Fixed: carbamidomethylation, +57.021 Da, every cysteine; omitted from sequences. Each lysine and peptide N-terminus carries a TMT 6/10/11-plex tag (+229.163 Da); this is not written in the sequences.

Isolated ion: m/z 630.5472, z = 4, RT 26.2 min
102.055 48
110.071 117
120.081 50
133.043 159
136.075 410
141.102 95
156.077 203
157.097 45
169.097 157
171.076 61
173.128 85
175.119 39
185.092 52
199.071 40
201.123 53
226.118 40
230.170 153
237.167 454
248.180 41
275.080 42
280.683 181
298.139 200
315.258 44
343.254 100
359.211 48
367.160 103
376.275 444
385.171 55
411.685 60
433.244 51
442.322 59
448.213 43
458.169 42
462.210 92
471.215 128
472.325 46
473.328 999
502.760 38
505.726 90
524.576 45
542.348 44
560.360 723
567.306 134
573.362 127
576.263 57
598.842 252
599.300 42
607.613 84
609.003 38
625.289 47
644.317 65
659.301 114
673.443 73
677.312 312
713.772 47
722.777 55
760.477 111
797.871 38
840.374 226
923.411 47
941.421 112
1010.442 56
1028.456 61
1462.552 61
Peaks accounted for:
473.328  y_2
560.360  y_3
237.167  y_2(2+)
376.275  y_1
136.075  Y immonium
677.312  b_4
840.374  b_5
298.139  internal-PAE
280.683  y_3(2+)
133.043  C(cam) immonium
169.097  internal-PA
230.170  tag ion
659.301  b_4-18
941.421  b_6
760.477  y_5
141.102  internal-PA-28
173.128  internal-SI-28
673.443  y_4
1462.552  b_11
1028.456  b_7
576.263  b_3
1010.442  b_7-18
385.171  internal-PAES
201.123  internal-SI
185.092  internal-SP
102.055  E immonium
359.211  b_1
923.411  b_6-18
157.097  internal-SP-28
542.348  y_3-18
275.080  internal-CGG
226.118  internal-GPA
Candidates, best first: {"ECGTYTSCCGGPAESISPK": 0.99}
Mods: only the fixed ones | Formula: C98[13C]8H169N25[15N]2O37S3 | Share of listed intensity explained: 70% | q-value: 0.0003

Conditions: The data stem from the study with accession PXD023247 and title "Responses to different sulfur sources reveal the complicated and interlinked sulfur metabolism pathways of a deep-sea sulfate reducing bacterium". Organism: Oceanidesulfovibrio marinus. Sample conditions: run type: fraction series; strain: CS1; material: cells. Proteolysis: trypsin. Spectra were recorded on Q Exactive Plus using HCD fragmentation.